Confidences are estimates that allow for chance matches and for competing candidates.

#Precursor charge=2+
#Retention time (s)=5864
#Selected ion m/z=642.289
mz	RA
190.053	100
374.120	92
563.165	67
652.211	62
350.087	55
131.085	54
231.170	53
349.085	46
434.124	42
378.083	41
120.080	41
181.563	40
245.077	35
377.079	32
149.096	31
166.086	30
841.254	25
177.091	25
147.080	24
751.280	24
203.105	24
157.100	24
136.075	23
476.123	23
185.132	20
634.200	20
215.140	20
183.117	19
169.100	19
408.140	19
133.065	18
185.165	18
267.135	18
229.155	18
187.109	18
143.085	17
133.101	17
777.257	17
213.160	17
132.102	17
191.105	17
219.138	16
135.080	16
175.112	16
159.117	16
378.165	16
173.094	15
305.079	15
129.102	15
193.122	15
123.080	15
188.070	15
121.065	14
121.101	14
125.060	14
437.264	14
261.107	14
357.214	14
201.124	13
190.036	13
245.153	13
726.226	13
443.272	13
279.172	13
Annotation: 132.102 [y1 +L] | 231.170 [y2 +V] | 190.053 [b1 +[Acetyl]-M[Oxidation]] | 305.079 [b2 +D] | 434.124 [b3 +E] | 563.165 [b4 +E] | 726.226 [b5 +Y] | 841.254 [b6 +D] | 213.160 [y2-H2O] | 777.257 [b6-CH4SO] | 374.120 [int(DEE)] | 378.165 [int(YDV)] | 408.140 [int(EYD)] | 136.075 [imm Y]
Peptide: [Acetyl]-M[Oxidation]DEEYDVIVL (prob. 99%)
Molecular formula: C56H86N10O22S
Share of listed intensity explained: 31%
Protein match: Rab GDP dissociation inhibitor alpha (GDI1, P31150)
Protein's organism: Homo sapiens
Observed mass: 1282.563 Da
Residues whose order the peaks leave open: V7-I8

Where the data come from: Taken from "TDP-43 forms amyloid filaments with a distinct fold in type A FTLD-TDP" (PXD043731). The sample was sourced from Homo sapiens. Proteins were subjected to digestion with chymotrypsin. MS/MS on Orbitrap Eclipse, fragmentation by HCD.